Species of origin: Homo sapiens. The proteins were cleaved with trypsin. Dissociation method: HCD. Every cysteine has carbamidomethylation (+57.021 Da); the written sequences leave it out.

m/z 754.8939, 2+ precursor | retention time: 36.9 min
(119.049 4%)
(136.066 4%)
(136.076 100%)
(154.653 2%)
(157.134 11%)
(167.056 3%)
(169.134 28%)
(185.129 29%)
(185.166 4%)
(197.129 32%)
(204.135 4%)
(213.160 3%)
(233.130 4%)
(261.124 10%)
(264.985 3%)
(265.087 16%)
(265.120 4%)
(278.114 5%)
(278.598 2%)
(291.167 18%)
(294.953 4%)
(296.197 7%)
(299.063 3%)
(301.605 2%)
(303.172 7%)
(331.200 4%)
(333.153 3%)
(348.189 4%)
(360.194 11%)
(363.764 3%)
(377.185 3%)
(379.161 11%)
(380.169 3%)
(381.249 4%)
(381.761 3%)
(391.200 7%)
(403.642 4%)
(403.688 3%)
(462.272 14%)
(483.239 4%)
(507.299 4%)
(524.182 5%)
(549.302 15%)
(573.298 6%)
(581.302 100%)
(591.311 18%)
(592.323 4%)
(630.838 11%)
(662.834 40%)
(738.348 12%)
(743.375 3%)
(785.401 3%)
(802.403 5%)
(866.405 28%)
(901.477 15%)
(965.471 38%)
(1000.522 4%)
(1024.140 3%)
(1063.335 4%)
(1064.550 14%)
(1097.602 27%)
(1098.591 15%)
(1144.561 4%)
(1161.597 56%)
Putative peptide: IAYPVVQM[Oxidation]ATQSGK
Certainty: 0.99
Other possibilities: none
Theoretical neutral mass: 1507.7705 Da
Precursor mass error: +1.8 ppm
Explained intensity: 79%
Annotation: y2 (204.135) | y3 (291.167) | y6 (591.311) | y7 (738.348) | y8 (866.405) | y9 (965.471) | y9^2+ (483.239) | y10 (1064.550) | y11 (1161.597) | y11^2+ (581.302) | y12^2+ (662.834) | b2 (185.129) | b3 (348.189) | y6-18 (573.298) | y8-64 (802.403) | y9-64 (901.477) | y11-64 (1097.602) | y11-17 (1144.561) | y11-64^2+ (549.302) | y12-64^2+ (630.838) | a2 (157.134) | int. PV-28 (169.134) | int. PV (197.129) | int. YP-28 (233.130) | int. YP (261.124) | int. PVV (296.197) | int. YPV (360.194) | imm Y (136.076)